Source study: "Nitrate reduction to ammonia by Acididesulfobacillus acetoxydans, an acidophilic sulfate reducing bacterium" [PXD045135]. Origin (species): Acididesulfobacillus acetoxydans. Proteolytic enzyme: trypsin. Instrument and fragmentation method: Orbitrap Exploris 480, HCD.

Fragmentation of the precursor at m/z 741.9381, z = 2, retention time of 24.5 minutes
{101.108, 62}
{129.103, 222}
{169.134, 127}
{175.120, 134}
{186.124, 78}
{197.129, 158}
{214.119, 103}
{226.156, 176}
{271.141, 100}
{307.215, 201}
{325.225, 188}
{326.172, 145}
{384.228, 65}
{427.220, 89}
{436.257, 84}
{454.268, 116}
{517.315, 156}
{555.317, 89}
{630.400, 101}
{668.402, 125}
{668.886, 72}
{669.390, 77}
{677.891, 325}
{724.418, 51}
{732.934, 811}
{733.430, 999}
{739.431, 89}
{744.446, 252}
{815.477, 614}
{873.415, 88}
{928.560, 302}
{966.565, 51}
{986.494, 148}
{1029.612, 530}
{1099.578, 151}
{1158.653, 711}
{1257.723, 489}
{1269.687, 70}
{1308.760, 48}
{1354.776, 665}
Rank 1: KPVETLANLTQLR (0.99)
Modifications: none
Molecular formula: C65H115N19O20
Share of listed intensity explained: 87%
Bond coverage: 10 of 12
Organism: Acididesulfobacillus acetoxydans
Order not shown by the fragments: T10-L12
Fragment annotation: a(1) 101.108 | int PV-CO 169.134 | y(1) 175.120 | int PV 197.129 | b(2) 226.156 | b(3)-H2O 307.215 | b(3) 325.225 | int PVE 326.172 | int PVET 427.220 | b(4)-H2O 436.257 | b(4) 454.268 | y(4) 517.315 | b(5) 555.317 | y(5) 630.400 | b(6) 668.402 | y(12)-H2O^2 668.886 | y(12)-H2O^2+i 669.390 | y(12)^2 677.891 | precursor-H2O^2 732.934 | precursor-NH3^2 733.430 | y(6) 744.446 | y(7) 815.477 | y(8) 928.560 | b(9) 966.565 | y(9) 1029.612 | y(10) 1158.653 | y(11) 1257.723 | b(12) 1308.760 | y(12) 1354.776